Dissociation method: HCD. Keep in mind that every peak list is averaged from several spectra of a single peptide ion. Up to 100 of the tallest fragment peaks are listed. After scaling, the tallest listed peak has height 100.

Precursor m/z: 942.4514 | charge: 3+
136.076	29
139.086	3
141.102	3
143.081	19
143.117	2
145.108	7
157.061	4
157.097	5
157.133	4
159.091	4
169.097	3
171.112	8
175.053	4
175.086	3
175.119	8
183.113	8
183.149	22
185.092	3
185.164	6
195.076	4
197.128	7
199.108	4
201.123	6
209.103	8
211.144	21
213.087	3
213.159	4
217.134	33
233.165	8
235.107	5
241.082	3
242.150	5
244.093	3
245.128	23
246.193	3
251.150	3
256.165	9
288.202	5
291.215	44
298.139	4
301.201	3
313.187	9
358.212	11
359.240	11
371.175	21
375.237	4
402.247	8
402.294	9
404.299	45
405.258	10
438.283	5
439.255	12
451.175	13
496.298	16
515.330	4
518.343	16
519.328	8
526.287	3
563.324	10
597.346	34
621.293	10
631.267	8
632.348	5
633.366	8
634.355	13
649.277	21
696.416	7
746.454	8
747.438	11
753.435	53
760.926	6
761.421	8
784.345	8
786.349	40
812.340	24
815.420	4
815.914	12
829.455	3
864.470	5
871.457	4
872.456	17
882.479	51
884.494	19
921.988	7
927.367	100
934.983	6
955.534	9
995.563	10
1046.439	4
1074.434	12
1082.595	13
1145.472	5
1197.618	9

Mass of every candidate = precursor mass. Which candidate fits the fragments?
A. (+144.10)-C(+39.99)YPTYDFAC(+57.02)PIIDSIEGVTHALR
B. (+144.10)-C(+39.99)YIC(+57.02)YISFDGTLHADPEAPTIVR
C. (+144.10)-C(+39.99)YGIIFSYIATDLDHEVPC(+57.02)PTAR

A. Ion types: b and y; matched: 18 for A, 3 for B and 3 for C.

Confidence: 99%
Interpreted peaks: 136.076: immonium Y, 145.108: whole tag, 175.119: y(1)+, 288.202: y(2)+, 359.240: y(3)+, 371.175: int(C(+57.02)PI), 439.255: int(PIID), 451.175: b(2)+, 496.298: y(4)+, 526.287: int(PIIDS), 597.346: y(5)+, 631.267: b(4)-H2O+, 649.277: b(4)+, 696.416: y(6)+, 753.435: y(7)+, 760.926: y(14)++, 761.421: y(14)++ M+1, 784.345: a(5)+, 812.340: b(5)+, 864.470: y(8)-H2O+, 882.479: y(8)+, 927.367: b(6)+, 995.563: y(9)+, 1046.439: a(7)+, 1074.434: b(7)+, 1082.595: y(10)+, 1145.472: b(8)+, 1197.618: y(11)+